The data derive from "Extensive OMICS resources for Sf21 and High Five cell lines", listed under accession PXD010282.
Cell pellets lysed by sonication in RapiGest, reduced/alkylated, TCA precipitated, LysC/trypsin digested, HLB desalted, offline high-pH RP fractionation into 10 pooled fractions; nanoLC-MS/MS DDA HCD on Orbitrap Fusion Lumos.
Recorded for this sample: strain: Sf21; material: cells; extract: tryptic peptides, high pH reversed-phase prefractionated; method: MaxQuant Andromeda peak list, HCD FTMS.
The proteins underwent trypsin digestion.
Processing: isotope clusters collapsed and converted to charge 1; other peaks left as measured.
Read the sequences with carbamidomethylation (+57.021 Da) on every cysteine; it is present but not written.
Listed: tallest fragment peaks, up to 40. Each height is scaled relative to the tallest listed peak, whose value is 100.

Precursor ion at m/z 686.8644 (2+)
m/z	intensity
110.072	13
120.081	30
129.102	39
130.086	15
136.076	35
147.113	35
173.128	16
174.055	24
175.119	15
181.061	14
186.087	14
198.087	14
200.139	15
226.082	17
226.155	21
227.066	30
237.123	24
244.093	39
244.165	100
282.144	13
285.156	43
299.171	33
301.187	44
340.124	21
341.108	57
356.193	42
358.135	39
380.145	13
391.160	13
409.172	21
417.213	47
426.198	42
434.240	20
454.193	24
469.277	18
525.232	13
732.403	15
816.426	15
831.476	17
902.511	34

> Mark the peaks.
y(1)	147.113
y(2)	244.165
y(3)	434.240
y(6)	732.403
y(7)	831.476
y(8)	902.511
b(2)	244.093
b(3)	358.135
y(1)-H2O	129.102
y(1)-NH3	130.086
y(2)-H2O	226.155
y(3)-NH3	417.213
b(2)-H2O	226.082
b(2)-NH3	227.066
b(3)-H2O	340.124
b(3)-NH3	341.108
b(4)-NH3	454.193
b(5)-NH3	525.232
int. NA	186.087
int. AVN	285.156
int. NIA	299.171
int. AVNA	356.193

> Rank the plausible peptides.
QDNIAVNALW(kyn)PK - 0.90

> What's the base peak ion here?
m/z 244.165 is labelled y(2), which refers to the last 2 residues (PK), charge 1+.

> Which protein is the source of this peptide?
Hydroxysteroid dehydrogenase-like protein 2 (LOC118264668, A0A2H1V6V2, Spodoptera frugiperda), residues 190 to 201; it is shared, with other genes numbering 1.